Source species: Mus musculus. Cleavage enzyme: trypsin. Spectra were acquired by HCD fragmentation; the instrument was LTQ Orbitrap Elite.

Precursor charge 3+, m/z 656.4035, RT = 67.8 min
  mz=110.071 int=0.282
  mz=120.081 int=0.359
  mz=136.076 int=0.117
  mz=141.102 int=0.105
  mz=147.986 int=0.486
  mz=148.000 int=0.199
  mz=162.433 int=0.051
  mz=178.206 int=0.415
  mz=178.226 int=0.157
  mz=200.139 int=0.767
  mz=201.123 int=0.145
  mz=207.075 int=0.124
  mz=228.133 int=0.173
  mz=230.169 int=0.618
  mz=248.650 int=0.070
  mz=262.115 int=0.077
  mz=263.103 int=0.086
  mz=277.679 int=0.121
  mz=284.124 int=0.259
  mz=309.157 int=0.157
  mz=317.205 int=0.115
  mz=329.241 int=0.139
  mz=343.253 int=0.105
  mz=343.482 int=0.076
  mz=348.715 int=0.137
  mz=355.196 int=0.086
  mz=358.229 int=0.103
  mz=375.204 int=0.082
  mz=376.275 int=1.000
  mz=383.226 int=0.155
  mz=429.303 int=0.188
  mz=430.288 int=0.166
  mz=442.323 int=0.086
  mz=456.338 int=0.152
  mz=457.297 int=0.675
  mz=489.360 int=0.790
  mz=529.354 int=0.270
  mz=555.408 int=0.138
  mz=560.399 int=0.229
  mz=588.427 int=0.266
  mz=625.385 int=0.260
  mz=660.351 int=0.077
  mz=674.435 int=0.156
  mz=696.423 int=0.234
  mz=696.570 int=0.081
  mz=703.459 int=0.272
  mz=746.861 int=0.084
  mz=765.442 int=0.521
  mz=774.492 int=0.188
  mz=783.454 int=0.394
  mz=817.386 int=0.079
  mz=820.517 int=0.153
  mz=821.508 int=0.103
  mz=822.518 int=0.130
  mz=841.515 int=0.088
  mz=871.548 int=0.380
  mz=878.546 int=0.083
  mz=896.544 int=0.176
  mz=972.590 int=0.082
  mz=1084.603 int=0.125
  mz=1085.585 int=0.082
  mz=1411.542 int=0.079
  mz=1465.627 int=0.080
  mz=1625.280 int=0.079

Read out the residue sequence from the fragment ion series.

The uncharged mass of the precursor at m/z 656.4035 (3+) is 1966.189 Da.

y series, C-terminal residue first, counted from water plus a proton (19.018):
y1 376.275: +357.257 = K(+229.16)
y2 489.360: +113.085 = L/I
y3 588.427: +99.067 = V
y4 703.459: +115.032 = D
y5 774.492: +71.033 = A
y6 871.548: +97.056 = P
y7 972.590: +101.042 = T
What remains between the final y ion and the whole peptide (MH+)? 994.61 = an unread stretch

b series, read from the N-terminus, beginning at a proton (1.007):
b 358.229: +357.222 = perhaps Q, or A + G, after taking off the terminal +229.16 (order unknown)
b 457.297: +99.068 = V
b 625.385: +168.088 = perhaps A + P (order unknown)
b 696.423: +71.038 = A
b 783.454: +87.031 = S
b 896.544: +113.090 = L/I

Between the cleavages of b 896.544 and y 972.590, by the precursor mass: 99.07 = V

What the steps support is (357.222 Da)V(168.088 Da)ASLVTPADVLK(tmt); they leave the rest open. Each L may be isoleucine.

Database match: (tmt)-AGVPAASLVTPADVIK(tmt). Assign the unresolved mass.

357.222 Da is (tmt)-AG, whose residues add up to 357.222.
168.088 Da is PA, whose residues add up to 168.090.
Whole peptide: calculated 1966.187 Da, measured 1966.189.

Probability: 99%
Fragment assignments: int(SL) = 201.123, intact tag = 230.169, int(PAD) = 284.124, b2 = 358.229, y1 = 376.275, a3 = 429.303, b3 = 457.297, y2 = 489.360, y3 = 588.427, b5 = 625.385, b6 = 696.423, y4 = 703.459, b7-H2O = 765.442, y5 = 774.492, b7 = 783.454, y6 = 871.548, b8 = 896.544, y7 = 972.590